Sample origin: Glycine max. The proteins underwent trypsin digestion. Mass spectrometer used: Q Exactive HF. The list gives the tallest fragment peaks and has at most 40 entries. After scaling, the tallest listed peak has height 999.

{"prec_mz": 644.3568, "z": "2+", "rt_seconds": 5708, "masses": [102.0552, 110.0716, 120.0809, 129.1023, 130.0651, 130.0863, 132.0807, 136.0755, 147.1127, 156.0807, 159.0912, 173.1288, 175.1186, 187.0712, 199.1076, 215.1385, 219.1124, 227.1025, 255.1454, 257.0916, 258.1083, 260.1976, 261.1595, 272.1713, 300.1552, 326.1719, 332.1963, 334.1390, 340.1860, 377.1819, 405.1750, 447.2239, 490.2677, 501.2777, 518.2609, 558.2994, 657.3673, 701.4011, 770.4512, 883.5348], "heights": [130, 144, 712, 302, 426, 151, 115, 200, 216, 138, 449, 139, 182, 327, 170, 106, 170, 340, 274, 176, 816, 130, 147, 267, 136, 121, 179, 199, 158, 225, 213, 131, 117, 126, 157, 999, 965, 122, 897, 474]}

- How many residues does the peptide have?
  12 residues long.

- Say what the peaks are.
  y1	175.1186
y2	272.1713
y4	501.2777
y5	558.2994
y6	657.3673
y7	770.4512
y8	883.5348
b2	187.0712
b3	258.1083
b4	405.1750
b5	518.2609
y2-NH3	255.1454
a4	377.1819
a5	490.2677
int(AF)	219.1124
int(FL)	261.1595
int(AFL)	332.1963
int(DAF)	334.1390
int(DAFL)	447.2239
immonium F	120.0809

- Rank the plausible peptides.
  ADAFLLVGTQPR [0.99]

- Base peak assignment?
  Assignment for m/z 558.2994: y5, i.e. the last 5 residues (GTQPR), charge 1+.

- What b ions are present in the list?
  b2, b3, b4 and b5.